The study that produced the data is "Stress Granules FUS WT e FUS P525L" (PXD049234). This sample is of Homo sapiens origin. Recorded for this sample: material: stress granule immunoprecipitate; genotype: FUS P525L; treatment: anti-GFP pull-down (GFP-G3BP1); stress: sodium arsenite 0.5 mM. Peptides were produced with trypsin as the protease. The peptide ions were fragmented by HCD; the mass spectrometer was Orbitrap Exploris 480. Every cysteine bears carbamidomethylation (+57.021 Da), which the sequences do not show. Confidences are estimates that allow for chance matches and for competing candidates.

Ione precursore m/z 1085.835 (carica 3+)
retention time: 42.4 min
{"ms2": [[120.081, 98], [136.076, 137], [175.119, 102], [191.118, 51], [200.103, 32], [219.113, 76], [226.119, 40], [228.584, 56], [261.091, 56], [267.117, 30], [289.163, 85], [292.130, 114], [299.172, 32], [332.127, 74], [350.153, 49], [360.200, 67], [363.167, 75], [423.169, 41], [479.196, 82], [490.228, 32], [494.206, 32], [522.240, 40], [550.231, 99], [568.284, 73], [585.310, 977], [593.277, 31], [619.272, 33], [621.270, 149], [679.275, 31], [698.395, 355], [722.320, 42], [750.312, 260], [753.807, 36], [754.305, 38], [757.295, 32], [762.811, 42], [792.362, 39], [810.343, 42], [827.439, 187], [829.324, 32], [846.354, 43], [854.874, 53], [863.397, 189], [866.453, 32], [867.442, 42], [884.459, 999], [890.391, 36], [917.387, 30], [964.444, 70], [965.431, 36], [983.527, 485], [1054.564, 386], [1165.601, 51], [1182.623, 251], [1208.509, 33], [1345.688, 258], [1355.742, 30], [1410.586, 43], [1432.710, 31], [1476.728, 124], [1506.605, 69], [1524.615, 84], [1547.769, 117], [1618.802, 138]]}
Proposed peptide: AFMEAAEITDEDNSIAAMYQAVGELPQANR
Confidence in the match: very high
Mods: none; Molecular formula: C138H215N37O50S2; Theoretical neutral mass: 3254.4860 Da; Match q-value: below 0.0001; Source protein: Rac GTPase-activating protein 1 (RACGAP1, Q9H0H5)
Peak assignments: 120.08: imm. F, 136.08: imm. Y, 175.12: y1, 191.12: a2, 200.10: int(QA), 219.11: b2, 226.12: int(PQ), 261.09: int(ME), 289.16: y2, 292.13: int(YQ), 299.17: int(QAV), 332.13: int(MEA), 350.15: b3, 360.20: y3, 363.17: int(YQA), 423.17: int(MYQ), 479.20: b4, 494.21: int(AMYQ), 522.24: a5, 550.23: b5, 568.28: y5-NH3, 585.31: y5, 593.28: a6, 621.27: b6, 698.40: y6, 722.32: a7, 750.31: b7, 827.44: y7, 863.40: b8, 866.45: y16++, 884.46: y8, 964.44: b9, 983.53: y9, 1054.56: y10, 1165.60: y11-NH3, 1182.62: y11, 1208.51: b11, 1345.69: y12, 1476.73: y13, 1506.61: b14-H2O, 1524.62: b14, 1547.77: y14, 1618.80: y15